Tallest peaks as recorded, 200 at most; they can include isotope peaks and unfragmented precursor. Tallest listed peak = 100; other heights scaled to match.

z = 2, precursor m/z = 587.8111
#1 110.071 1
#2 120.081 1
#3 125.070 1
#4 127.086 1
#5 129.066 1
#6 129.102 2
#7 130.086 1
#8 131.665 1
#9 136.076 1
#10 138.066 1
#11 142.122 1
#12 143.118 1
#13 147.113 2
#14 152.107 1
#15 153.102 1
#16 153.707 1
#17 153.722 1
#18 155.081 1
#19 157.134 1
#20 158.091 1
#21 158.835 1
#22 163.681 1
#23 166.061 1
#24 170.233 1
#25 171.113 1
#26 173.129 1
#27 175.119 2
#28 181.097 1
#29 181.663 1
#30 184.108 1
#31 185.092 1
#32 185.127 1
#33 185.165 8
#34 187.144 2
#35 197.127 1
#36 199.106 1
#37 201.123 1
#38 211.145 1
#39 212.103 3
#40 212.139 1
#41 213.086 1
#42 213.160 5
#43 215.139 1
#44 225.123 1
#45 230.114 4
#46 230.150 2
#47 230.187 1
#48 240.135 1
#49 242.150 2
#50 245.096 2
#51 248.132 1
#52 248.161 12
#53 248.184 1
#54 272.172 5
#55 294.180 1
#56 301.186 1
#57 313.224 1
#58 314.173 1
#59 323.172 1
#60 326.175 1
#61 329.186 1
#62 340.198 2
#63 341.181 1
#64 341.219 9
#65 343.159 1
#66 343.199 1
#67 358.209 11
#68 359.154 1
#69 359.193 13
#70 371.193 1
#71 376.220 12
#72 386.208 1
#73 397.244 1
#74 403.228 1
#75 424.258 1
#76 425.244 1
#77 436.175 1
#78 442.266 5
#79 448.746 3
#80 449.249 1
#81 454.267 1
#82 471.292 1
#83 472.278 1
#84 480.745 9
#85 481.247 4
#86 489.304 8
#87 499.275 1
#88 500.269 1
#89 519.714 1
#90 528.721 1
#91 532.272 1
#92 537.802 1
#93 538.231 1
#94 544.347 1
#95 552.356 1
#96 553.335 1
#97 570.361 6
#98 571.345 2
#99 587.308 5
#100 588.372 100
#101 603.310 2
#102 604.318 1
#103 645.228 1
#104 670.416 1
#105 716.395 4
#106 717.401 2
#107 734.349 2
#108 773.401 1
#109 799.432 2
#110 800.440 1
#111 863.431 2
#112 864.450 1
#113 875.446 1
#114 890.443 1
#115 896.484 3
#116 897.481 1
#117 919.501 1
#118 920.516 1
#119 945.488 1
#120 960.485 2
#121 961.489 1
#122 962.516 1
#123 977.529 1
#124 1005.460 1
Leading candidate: ITPM(+15.99)LAEVER (prob. 0.90)
Modifications: oxidation on M4; Elemental formula: C50H87N13O17S; Precursor mass error: +1.1 ppm; Intensity explained: 14%; Backbone bonds with an ion: 7 of 9; Measured neutral mass: 1173.608 Da
Ions assigned: 175.119 y(1)+ +R, 403.228 y(3)+ +VE, 532.272 y(4)+ +E, 603.310 y(5)+ +A, 716.395 y(6)+ +L, 863.431 y(7)+ +M(+15.99), 960.485 y(8)+ +P, 480.745 y(8)++, 215.139 b(2)+ +IT, 158.091 y(1)-NH3+, 386.208 y(3)-NH3+, 799.432 y(7)-CH4SO+, 896.484 y(8)-CH4SO+, 448.746 y(8)-CH4SO++, 197.127 b(2)-H2O+, 294.180 b(3)-H2O+, 187.144 a(2)+, 449.249 y(8)-CH4SO++ isotope, 481.247 y(8)++ isotope, 604.318 y(5)+ isotope, 717.401 y(6)+ isotope, 800.440 y(7)-CH4SO+ isotope, 897.481 y(8)-CH4SO+ isotope, 961.489 y(8)+ isotope
Another precursor seems to contribute: AVDGVFAEDPR/2 at m/z 588.29, with 171.113 b(2)+, 272.172 y(2)+, 343.159 b(4)+, 734.349 y(6)+, 890.443 y(8)+, 1005.460 y(9)+

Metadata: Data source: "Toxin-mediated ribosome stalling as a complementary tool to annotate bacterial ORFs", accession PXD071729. The sample was obtained from Mycobacterium tuberculosis H37Rv. Proteins were cut into peptides with trypsin. The instrument in this experiment was Orbitrap Eclipse.